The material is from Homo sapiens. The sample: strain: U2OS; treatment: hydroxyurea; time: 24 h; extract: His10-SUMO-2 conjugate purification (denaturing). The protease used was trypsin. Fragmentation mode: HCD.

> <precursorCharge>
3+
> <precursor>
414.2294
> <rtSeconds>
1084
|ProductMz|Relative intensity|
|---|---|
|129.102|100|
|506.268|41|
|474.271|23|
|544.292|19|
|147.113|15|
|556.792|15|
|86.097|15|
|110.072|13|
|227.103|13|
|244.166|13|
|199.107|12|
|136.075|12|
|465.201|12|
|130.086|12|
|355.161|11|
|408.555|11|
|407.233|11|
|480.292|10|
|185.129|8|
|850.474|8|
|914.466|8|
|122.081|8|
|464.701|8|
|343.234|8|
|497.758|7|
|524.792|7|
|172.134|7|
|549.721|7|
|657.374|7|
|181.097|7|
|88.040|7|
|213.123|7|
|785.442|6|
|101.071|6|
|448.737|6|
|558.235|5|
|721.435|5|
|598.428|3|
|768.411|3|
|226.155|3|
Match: KTPEQLHM(ox)LK
Estimated confidence: 99%
Modified residues: oxidation on M8; Formula: C54H93N15O16S; Calculated monoisotopic mass: 1239.6645 Da; Matched intensity: 75%; Measured neutral mass: 1239.666 Da; Order not fixed by the main ion series: M8-L9
Labelled peaks: 86.097 = imm. L/I; 101.071 = imm. Q; 110.072 = imm. H; 129.102 = y1-H2O; 130.086 = y1-NH3; 147.113 = y1; 213.123 = b2-NH3; 343.234 = y3-CH4SO; 355.161 = int(PEQ); 407.233 = y3; 408.555 = parent-NH3^3; 448.737 = y7-H2O^2; 474.271 = y8-CH4SO^2; 480.292 = y4-CH4SO; 497.758 = y8-NH3^2; 506.268 = y8^2; 524.792 = y9-CH4SO^2; 544.292 = y4; 556.792 = y9^2; 657.374 = y5; 721.435 = y6-CH4SO; 768.411 = y6-NH3; 785.442 = y6; 850.474 = y7-CH4SO; 914.466 = y7